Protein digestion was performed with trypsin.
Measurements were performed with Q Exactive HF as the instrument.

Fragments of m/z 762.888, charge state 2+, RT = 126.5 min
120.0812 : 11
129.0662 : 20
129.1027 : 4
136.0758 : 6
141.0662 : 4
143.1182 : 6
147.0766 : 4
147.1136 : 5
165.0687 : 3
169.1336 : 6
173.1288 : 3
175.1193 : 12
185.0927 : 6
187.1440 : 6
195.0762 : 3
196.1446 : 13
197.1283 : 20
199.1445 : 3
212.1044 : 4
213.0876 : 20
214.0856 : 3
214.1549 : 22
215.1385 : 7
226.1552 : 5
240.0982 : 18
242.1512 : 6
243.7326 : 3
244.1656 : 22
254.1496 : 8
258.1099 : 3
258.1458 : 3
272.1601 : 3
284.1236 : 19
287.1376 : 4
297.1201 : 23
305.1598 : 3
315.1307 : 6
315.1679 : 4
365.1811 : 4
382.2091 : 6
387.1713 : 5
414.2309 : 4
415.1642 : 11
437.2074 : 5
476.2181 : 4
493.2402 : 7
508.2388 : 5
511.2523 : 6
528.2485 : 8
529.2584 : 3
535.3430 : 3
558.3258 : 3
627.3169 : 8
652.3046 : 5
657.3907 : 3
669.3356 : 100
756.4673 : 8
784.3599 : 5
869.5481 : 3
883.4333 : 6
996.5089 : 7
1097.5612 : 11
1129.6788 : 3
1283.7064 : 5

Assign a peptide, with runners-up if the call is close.
EQGLTIVDPSYFR, confident, 99%

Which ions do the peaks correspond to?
[(669.34, "y5"), (297.12, "b3-H2O"), (197.13, "int LT-H2O"), (213.09, "int DP"), (240.10, "b2-H2O"), (175.12, "y1"), (1097.56, "y9"), (120.08, "imm(F)"), (254.15, "int GLT-H2O"), (215.14, "int LT"), (996.51, "y8"), (136.08, "imm(Y)"), (511.25, "b5-H2O"), (185.09, "int PS"), (315.13, "b3"), (187.14, "int LT-CO"), (883.43, "y7"), (784.36, "y6"), (652.30, "y5-NH3"), (287.14, "a3"), (272.16, "int GLT"), (305.16, "y2-NH3"), (258.11, "b2"), (529.26, "b5")]
Another precursor seems to contribute: QLPDAMIVVTGGVPK [z=2] - y1 147.11, b2 242.15, y2 244.17, y6 558.33, y7 657.39, y9 869.55, y13 1283.71